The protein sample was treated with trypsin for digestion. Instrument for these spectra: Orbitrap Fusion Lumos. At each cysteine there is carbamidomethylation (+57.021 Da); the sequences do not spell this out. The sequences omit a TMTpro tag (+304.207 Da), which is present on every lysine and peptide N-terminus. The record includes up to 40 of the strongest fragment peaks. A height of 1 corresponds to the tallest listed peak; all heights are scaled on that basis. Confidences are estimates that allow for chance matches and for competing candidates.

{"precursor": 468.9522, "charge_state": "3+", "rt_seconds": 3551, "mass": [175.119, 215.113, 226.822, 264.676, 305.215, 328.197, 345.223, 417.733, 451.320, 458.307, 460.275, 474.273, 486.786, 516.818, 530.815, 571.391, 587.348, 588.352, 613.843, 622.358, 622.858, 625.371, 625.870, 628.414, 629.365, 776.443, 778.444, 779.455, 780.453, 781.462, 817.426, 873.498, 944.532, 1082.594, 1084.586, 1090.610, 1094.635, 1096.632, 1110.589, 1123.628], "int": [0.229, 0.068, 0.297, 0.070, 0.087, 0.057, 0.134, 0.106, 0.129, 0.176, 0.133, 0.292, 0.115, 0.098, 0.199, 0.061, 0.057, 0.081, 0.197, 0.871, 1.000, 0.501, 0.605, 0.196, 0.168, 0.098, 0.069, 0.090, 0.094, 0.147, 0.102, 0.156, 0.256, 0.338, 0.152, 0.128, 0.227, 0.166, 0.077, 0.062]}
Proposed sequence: RAGGMGLILGR - 99%
Modifications: only the fixed ones
Chemical formula: C54[13C]7H110N18[15N]2O15S
Bonds covered: 7 of 10
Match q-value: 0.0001
Fragment assignments:
| m/z | ion |
|---|---|
| 175.119 | y1 |
| 215.113 | y2-NH3 |
| 305.215 | whole tag |
| 328.197 | y3-NH3 |
| 345.223 | y3 |
| 417.733 | b6^2 |
| 458.307 | y4 |
| 474.273 | b7^2 |
| 530.815 | b8^2 |
| 571.391 | y5 |
| 628.414 | y6 |
| 629.365 | b4-NH3 |
| 817.426 | b6-NH3 |
| 873.498 | y9 |
| 944.532 | y10 |